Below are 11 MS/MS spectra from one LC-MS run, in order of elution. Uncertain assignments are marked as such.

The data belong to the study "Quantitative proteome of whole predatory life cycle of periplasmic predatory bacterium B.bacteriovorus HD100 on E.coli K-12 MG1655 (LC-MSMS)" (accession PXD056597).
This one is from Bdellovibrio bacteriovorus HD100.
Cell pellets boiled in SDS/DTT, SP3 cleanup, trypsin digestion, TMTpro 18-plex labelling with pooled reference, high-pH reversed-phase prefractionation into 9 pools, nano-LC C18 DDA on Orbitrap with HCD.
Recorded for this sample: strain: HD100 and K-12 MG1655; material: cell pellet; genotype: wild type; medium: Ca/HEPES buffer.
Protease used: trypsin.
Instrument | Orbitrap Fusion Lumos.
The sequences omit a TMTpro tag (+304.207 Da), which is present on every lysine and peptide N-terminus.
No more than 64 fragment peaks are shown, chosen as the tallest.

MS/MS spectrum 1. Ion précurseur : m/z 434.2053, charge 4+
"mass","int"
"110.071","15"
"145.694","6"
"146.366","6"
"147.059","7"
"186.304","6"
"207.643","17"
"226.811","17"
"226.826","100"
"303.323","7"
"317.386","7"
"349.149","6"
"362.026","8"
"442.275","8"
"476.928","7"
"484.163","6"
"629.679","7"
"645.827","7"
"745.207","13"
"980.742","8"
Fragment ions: no assignments
Top candidate: no peptide assigned

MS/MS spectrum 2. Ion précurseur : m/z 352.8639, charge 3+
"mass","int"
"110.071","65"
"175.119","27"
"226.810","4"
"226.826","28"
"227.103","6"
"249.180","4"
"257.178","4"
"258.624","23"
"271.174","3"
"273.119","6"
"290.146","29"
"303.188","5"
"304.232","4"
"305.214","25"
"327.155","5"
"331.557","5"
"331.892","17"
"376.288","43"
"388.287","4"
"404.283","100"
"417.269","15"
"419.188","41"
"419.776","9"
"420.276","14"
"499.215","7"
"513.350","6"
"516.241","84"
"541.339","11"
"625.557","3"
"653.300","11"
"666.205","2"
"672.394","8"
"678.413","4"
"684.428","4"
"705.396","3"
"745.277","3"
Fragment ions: no assignments
Top candidate: unassigned

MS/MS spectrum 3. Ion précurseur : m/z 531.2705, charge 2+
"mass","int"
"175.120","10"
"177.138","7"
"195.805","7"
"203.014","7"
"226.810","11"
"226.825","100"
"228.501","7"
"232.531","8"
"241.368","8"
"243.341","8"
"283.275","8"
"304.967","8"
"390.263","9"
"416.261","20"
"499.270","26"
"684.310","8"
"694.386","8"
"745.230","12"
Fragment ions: no assignments
Top candidate: not identified

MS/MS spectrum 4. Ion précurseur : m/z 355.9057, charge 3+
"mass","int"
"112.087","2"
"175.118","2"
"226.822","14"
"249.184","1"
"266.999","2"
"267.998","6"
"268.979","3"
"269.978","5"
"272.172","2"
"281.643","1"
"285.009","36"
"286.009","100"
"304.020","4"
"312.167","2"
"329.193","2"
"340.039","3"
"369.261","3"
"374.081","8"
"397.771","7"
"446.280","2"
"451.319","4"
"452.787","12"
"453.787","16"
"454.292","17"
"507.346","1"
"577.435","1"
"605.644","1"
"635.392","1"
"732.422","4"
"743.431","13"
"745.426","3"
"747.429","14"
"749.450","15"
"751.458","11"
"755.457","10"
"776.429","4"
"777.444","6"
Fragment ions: no assignments
Top candidate: none found

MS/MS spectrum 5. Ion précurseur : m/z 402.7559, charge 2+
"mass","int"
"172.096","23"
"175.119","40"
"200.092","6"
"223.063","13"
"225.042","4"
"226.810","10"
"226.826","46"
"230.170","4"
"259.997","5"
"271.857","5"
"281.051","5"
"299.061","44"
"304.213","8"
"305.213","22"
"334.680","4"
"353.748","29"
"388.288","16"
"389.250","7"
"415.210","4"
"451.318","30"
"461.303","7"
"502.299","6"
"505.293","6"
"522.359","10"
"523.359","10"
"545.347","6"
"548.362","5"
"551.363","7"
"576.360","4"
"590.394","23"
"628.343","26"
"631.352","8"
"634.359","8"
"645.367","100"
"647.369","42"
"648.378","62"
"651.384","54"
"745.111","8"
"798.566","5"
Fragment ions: no assignments
Top candidate: unassigned

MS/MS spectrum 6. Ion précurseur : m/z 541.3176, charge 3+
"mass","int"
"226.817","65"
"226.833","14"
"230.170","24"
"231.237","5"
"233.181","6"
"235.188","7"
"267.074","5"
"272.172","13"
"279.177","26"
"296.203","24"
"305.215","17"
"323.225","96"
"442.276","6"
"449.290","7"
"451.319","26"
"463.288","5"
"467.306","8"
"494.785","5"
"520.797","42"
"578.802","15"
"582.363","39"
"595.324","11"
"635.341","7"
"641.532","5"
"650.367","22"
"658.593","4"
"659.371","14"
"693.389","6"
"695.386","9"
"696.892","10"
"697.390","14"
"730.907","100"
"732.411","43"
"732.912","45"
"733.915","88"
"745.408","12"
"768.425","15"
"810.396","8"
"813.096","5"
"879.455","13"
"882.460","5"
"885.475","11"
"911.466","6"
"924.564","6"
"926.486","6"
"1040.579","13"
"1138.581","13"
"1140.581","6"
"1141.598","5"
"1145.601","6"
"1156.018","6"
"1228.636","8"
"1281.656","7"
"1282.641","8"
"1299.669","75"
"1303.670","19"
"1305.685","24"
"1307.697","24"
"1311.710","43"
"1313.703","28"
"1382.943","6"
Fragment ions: no assignments
Top candidate: no peptide assigned

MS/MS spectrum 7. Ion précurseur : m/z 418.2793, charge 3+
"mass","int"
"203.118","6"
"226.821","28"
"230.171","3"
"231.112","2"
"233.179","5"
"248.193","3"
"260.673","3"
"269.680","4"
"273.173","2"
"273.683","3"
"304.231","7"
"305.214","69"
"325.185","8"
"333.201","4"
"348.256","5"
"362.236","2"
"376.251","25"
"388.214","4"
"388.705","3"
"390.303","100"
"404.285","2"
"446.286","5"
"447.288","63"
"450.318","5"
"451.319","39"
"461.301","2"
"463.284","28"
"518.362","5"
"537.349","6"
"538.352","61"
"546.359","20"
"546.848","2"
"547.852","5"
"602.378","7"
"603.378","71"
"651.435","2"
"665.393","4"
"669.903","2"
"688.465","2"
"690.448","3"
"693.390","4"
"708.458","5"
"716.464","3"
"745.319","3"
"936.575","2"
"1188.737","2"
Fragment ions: no assignments
Top candidate: unassigned

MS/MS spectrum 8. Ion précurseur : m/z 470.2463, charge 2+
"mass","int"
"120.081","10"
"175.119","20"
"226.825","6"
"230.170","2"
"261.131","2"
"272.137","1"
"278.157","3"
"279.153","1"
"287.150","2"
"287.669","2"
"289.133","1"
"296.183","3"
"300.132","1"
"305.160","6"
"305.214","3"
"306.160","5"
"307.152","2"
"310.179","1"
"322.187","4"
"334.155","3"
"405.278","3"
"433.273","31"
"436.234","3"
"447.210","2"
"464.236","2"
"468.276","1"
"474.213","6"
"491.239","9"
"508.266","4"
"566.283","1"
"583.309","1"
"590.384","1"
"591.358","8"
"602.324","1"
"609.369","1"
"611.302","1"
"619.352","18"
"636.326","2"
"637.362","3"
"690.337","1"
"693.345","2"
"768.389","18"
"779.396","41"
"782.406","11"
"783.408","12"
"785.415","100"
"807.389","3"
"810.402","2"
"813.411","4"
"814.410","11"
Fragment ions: no assignments
Top candidate: unassigned

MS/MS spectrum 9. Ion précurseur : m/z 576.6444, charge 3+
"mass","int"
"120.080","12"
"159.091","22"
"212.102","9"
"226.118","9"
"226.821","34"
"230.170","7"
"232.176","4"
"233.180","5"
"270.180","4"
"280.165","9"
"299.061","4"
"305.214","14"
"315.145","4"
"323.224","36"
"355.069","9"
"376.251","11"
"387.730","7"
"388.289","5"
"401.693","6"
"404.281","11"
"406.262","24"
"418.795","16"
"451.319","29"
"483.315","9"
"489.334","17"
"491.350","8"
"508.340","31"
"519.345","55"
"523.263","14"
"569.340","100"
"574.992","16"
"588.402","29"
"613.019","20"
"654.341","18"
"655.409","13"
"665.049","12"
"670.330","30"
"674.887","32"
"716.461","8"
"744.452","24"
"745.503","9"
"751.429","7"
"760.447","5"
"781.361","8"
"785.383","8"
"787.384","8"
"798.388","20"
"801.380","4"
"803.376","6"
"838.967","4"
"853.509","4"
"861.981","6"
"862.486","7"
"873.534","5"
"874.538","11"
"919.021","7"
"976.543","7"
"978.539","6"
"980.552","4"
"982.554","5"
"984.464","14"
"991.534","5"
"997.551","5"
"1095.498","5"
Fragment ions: {"523.263": "y4", "670.330": "y5", "798.388": "y6", "984.464": "y7", "406.262": "b1", "519.345": "b2", "744.452": "b4", "781.361": "y6-NH3", "1095.498": "y8-NH3", "491.350": "a2", "588.402": "a3", "716.461": "a4", "120.080": "imm(F)", "159.091": "imm(W)", "305.214": "intact tag"}
Top candidate: TLPQWQFGYQR
Confidence: high
Modified residues: only the fixed ones
Monoisotopic mass: 1726.9116 Da
Precursor error: -0.1 ppm
Bonds covered: 6 of 10
Organism: Bdellovibrio bacteriovorus
Further peaks fit a co-eluting peptide: ALVVGEPTFGK (3+), giving y1 451.319, b2 489.334, y2 508.340, y3 655.409, y5 853.509, b6 873.534, y6 982.554

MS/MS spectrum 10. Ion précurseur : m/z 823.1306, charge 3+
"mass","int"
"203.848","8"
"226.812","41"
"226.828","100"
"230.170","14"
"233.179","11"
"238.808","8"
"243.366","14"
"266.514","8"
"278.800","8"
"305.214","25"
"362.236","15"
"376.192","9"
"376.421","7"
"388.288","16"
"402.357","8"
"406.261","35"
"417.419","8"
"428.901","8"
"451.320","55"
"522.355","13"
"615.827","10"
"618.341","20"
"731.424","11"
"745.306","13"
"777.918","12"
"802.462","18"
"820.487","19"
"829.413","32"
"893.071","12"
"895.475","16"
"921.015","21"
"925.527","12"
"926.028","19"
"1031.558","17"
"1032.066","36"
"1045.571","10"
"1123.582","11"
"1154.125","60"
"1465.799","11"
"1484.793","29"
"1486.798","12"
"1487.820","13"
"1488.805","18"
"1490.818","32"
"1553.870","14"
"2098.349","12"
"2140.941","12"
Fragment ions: {"376.192": "y3", "829.413": "y7", "1465.799": "y10", "925.527": "y14²⁺", "1031.558": "y16²⁺", "406.261": "b1", "618.341": "b3", "731.424": "b4", "802.462": "b5", "305.214": "intact tag", "926.028": "y14²⁺ iso1", "1032.066": "y16²⁺ iso1"}
Top candidate: TPDLALSGFKPLNENSR
Confidence: high
Modified residues: only the fixed ones
Monoisotopic mass: 2466.3728 Da
Precursor error: -1.1 ppm
Bonds covered: 7 of 16
Organism: Bdellovibrio bacteriovorus

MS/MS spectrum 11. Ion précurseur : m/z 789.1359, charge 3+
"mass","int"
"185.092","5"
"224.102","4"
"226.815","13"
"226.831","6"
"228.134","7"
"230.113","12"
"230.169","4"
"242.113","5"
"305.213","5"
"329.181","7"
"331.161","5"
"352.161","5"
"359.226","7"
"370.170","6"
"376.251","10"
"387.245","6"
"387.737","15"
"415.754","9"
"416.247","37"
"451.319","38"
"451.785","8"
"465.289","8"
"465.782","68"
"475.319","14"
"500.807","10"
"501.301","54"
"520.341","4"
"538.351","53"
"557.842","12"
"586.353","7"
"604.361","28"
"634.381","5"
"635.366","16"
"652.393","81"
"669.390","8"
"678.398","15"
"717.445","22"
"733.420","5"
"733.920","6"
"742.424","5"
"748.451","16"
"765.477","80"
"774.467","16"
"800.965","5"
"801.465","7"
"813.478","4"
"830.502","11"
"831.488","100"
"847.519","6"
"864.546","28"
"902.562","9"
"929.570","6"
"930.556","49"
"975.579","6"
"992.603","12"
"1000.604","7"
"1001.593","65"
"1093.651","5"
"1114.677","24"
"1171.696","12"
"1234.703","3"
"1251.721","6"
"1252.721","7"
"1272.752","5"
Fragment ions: no assignments
Top candidate: none found